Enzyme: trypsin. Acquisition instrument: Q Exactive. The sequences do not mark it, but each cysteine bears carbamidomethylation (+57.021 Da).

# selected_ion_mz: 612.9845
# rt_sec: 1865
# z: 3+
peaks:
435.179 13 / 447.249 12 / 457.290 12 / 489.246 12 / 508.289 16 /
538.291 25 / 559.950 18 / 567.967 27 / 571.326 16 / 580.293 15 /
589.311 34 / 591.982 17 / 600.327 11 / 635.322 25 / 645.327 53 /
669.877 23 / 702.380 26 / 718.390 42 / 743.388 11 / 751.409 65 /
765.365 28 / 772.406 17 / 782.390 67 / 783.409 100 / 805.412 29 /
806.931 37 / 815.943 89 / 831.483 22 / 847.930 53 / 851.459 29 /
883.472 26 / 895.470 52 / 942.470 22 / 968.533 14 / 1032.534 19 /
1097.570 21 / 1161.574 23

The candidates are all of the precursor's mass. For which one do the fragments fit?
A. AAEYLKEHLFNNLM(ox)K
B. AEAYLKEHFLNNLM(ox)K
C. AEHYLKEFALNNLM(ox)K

AAEYLKEHLFNNLM(ox)K, option A.

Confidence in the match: confident, 99%
Ion assignments: {"b_4": 435.179, "int(LFNN)": 489.246, "int(LKEH)": 508.289, "y_5": 635.322, "y_10²⁺": 645.327, "y_6-CH4SO": 718.390, "y_12-CH4SO²⁺": 751.409, "y_6-NH3": 765.365, "b_13²⁺": 772.406, "y_6": 782.390, "y_12²⁺": 783.409, "b_7": 805.412, "y_13²⁺": 847.930, "y_7": 895.470, "b_8": 942.470, "y_8-CH4SO": 968.533, "y_8": 1032.534, "y_9-CH4SO": 1097.570, "y_9": 1161.574}